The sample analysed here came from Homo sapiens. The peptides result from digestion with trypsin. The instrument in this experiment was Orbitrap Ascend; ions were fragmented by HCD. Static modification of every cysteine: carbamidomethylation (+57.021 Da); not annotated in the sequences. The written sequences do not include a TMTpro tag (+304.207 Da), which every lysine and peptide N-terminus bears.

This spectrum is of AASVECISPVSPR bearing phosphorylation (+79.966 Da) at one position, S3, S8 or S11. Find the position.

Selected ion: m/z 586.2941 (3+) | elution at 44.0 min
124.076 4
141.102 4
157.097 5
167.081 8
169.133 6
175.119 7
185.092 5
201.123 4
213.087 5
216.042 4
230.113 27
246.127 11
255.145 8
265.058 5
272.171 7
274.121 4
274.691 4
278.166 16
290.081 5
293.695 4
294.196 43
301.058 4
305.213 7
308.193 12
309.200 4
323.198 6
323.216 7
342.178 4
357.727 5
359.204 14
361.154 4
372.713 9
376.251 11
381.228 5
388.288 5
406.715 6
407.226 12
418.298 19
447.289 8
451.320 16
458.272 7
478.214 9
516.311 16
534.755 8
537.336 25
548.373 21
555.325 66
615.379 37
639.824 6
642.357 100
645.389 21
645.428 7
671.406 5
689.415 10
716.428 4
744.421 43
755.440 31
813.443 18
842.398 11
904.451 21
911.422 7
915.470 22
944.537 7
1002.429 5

The site is S3, that is, AAS(ph)VECISPVSPR. The assignment to S3 agrees with y6 at 642.357, y7 at 755.440 and y8 at 915.470, while the assignment to S8 does not. The assignment to S3 agrees with y5 at 555.325, y6 at 642.357 and y7 at 755.440, while the assignment to S11 does not.

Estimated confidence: 99%
Assignments: 157.097 (internal SP-CO); 167.081 (internal SP-H2O); 175.119 (y1); 185.092 (internal SP); 201.123 (internal IS); 246.127 (internal CI-CO); 255.145 (y2-NH3); 272.171 (y2); 274.121 (internal CI); 278.166 (y5²⁺); 290.081 (internal EC); 305.213 (tag ion); 342.178 (y3-NH3); 359.204 (y3); 361.154 (internal CIS); 376.251 (b1); 447.289 (b2); 458.272 (y4); 516.311 (b3-H3PO4); 555.325 (y5); 615.379 (b4-H3PO4); 642.357 (y6); 744.421 (b5-H3PO4); 755.440 (y7); 842.398 (b5); 904.451 (b6-H3PO4); 915.470 (y8); 1002.429 (b6)